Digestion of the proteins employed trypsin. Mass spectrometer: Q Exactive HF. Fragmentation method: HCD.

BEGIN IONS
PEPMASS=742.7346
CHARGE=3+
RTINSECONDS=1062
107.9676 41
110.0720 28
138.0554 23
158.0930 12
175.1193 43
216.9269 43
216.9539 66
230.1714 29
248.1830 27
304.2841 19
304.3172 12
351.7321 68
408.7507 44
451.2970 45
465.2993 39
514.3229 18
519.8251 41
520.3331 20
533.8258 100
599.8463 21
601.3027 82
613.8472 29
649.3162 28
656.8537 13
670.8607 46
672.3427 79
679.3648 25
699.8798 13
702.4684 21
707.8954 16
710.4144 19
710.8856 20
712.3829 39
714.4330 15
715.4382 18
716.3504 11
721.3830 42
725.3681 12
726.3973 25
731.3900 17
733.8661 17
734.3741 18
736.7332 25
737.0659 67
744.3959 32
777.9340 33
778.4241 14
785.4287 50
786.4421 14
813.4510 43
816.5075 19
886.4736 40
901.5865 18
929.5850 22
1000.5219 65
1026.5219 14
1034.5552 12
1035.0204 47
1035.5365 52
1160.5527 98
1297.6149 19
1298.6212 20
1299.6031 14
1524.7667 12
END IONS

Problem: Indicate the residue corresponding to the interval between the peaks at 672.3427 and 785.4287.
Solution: Measured gap 113.0860 versus residue mass 113.0841: a match to leucine or isoleucine (L/I).

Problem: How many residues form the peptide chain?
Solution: 16 amino acid residues.

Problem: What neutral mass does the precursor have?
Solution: It is 2225.182 Da, since (m/z − 1.00728) × 3 gives that value.

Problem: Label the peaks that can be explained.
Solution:
175.1193	y1
601.3027	y6
672.3427	y7
785.4287	y8
886.4736	y9
1000.5219	y10
1160.5527	y11
1297.6149	y12
649.3162	y12²⁺
702.4684	b2
351.7321	b2²⁺
816.5075	b3
408.7507	b3²⁺
929.5850	b4
465.2993	b4²⁺
533.8258	b5²⁺
613.8472	b6²⁺
670.8607	b7²⁺
721.3830	b8²⁺
777.9340	b9²⁺
813.4510	b10²⁺
1026.5219	b15²⁺
158.0930	y1-NH3
712.3829	b8-H2O²⁺
901.5865	a4
736.7332	p-H2O³⁺
737.0659	p-NH3³⁺
110.0720	imm. H
230.1714	intact tag
1298.6212	y12+i

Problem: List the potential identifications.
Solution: [+229.1629]-K[+229.1629]N[+0.9840]NIHC[+57.0215]NTIAPNAGSR
P(correct): 98%